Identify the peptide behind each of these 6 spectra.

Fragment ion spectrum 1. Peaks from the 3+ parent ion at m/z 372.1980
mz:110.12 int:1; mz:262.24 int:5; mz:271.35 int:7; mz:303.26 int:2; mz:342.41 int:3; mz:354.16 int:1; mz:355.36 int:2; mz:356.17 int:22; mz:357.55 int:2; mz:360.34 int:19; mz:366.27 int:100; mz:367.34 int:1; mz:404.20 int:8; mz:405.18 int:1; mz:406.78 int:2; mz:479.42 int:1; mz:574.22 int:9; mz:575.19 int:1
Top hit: (tmt)-GATDHTQR (strong, 90%)
Formula: C42[13C]4H76N15[15N]O16
Precursor error: -0.7 ppm
Bonds covered: 2 of 7
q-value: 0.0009
Fragment assignments: {"262.24": "y4-H2O++", "271.35": "y4++", "356.17": "b5++", "366.27": "parent-H2O+++", "404.20": "y3", "405.18": "y3 isotope", "574.22": "b4", "575.19": "b4 isotope"}

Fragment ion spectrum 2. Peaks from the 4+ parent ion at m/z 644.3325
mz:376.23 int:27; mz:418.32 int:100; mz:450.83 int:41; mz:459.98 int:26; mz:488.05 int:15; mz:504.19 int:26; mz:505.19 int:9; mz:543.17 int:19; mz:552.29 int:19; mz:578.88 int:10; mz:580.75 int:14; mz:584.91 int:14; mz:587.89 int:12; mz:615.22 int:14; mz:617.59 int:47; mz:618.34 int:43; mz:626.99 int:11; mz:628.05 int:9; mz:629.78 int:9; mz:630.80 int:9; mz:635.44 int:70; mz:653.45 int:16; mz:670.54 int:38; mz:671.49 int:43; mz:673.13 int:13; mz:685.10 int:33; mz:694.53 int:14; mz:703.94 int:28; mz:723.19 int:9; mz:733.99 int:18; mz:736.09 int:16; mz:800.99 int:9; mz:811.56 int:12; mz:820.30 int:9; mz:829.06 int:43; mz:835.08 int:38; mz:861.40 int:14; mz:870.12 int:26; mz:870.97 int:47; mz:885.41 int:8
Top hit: (tmt)-AAAC(cam)TTLGQMATDFAPSFQK(tmt) (very strong, 99%)
Formula: C107[13C]8H182N26[15N]2O34S2
Precursor error: -0.6 ppm
Bonds covered: 8 of 19
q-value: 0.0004
Fragment assignments: {"376.23": "y1", "418.32": "y5++", "504.19": "y2", "505.19": "y2 isotope", "617.59": "b10++", "653.45": "b11++", "670.54": "y10++", "703.94": "b12++ or b5", "736.09": "y11++", "829.06": "y13++", "835.08": "y5 or b14++", "861.40": "b15-H2O++", "870.12": "b15++", "885.41": "y14++"}

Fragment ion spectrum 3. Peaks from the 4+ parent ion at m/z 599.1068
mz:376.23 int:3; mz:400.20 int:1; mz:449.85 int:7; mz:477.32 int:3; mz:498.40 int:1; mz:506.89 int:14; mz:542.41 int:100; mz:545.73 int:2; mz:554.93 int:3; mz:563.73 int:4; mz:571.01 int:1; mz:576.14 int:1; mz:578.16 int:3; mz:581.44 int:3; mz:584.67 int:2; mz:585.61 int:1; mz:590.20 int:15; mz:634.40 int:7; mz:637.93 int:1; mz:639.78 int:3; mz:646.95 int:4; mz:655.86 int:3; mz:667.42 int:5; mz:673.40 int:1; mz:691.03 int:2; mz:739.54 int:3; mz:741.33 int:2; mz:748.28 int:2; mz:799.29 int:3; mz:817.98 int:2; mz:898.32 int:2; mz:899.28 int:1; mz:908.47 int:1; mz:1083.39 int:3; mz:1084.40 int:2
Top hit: (tmt)-TLELLVNAIAINSAYTTK(tmt) (very strong, 99%)
Formula: C103[13C]8H187N23[15N]2O32
Precursor error: -0.1 ppm
Bonds covered: 8 of 17
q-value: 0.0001
Fragment assignments: {"376.23": "y1", "477.32": "y2", "506.89": "b7++ or y7++", "542.41": "b8++", "563.73": "y8++", "578.16": "y3", "634.40": "b10++", "655.86": "y10++", "741.33": "y4", "799.29": "b5", "817.98": "b14-H2O++", "898.32": "b6", "1083.39": "b8", "1084.40": "b8 isotope"}

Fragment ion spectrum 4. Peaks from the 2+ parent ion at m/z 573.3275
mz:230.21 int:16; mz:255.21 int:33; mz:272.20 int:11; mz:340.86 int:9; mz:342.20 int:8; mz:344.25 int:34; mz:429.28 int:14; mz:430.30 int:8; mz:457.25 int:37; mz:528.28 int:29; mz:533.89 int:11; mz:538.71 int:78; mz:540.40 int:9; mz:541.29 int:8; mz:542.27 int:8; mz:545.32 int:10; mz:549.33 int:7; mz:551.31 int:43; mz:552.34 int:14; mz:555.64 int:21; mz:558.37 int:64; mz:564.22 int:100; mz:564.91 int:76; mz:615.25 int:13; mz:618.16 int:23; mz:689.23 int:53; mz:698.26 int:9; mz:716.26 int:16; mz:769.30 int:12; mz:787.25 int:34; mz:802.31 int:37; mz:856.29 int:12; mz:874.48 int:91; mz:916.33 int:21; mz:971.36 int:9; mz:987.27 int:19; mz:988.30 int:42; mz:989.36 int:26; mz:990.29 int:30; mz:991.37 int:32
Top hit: (tmt)-NLASTASPR (very strong, 99%)
Formula: C45[13C]4H85N14[15N]O16
Precursor error: +0.1 ppm
Bonds covered: 8 of 8
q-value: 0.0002
Fragment assignments: {"272.20": "y2", "342.20": "y3-NH3", "344.25": "b1", "429.28": "a2", "457.25": "b2", "528.28": "b3", "564.22": "parent-H2O++", "615.25": "b4", "618.16": "y6", "689.23": "y7", "698.26": "b5-H2O", "716.26": "b5", "769.30": "b6-H2O", "787.25": "b6", "802.31": "y8", "856.29": "b7-H2O", "874.48": "b7", "971.36": "b8"}

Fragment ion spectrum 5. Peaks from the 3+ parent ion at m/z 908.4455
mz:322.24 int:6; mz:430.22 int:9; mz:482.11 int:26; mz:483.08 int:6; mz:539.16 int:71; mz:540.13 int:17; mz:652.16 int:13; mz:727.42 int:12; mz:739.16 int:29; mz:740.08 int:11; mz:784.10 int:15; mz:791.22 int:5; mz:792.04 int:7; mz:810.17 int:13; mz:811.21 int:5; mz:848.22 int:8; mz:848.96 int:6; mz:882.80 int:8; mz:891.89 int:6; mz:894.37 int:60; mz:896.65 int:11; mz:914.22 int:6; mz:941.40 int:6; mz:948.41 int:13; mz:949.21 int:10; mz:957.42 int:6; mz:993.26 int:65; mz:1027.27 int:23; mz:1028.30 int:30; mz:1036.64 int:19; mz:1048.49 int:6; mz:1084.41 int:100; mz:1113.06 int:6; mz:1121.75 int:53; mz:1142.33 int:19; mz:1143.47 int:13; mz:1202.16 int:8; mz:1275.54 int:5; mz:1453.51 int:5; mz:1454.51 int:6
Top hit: (tmt)-SLPSNGELDPDVLESMASLGC(cam)FR (very strong, 99%)
Formula: C113[13C]4H188N29[15N]O40S2
Precursor error: +0.1 ppm
Bonds covered: 14 of 22
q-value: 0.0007
Fragment assignments: {"322.24": "y2", "430.22": "b2", "482.11": "y3", "483.08": "y3 isotope", "539.16": "y4", "540.13": "y4 isotope", "652.16": "y5", "727.42": "b12++", "739.16": "y6", "740.08": "y6 isotope", "784.10": "b13++", "791.22": "y14++", "810.17": "y7", "811.21": "y7 isotope", "848.22": "b14++", "882.80": "b15-H2O++", "891.89": "b15++", "914.22": "b7", "941.40": "y8", "948.41": "b16-H2O++", "957.42": "b16++", "993.26": "b17++", "1027.27": "b8 or b18-H2O++", "1028.30": "y9", "1036.64": "b18++", "1121.75": "b20++", "1142.33": "b9", "1143.47": "b9 isotope", "1275.54": "b22++", "1453.51": "b12"}

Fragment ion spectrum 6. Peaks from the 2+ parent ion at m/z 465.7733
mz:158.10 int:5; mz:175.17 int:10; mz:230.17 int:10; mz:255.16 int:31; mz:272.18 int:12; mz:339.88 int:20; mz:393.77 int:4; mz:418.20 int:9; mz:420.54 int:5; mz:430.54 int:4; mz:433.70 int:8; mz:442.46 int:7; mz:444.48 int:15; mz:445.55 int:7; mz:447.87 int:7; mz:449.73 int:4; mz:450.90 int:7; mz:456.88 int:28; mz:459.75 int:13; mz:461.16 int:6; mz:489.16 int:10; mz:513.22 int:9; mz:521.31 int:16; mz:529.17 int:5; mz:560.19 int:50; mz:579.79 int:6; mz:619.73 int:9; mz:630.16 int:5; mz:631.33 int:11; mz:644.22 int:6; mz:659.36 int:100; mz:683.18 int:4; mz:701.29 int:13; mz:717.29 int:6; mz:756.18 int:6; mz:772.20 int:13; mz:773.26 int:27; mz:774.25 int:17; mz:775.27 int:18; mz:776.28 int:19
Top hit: (tmt)-GMAAVPR (very strong, 99%)
Formula: C37[13C]4H72N11[15N]O10S
Precursor error: +0.1 ppm
Bonds covered: 6 of 6
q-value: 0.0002
Fragment assignments: {"158.10": "y1-NH3", "175.17": "y1", "255.16": "y2-NH3", "272.18": "y2", "418.20": "b2", "456.88": "parent-H2O++", "461.16": "a3", "489.16": "b3", "513.22": "y5", "560.19": "b4", "631.33": "a5", "644.22": "y6", "659.36": "b5"}

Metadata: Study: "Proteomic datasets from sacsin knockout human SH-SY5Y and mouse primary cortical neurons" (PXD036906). The sample was obtained from Mus musculus. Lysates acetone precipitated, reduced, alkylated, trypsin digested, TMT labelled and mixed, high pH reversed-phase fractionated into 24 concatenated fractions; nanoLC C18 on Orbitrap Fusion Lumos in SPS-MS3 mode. Cleaved with trypsin. Fragment ions were generated by CID. Fragment m/z values are accurate only to about 0.5.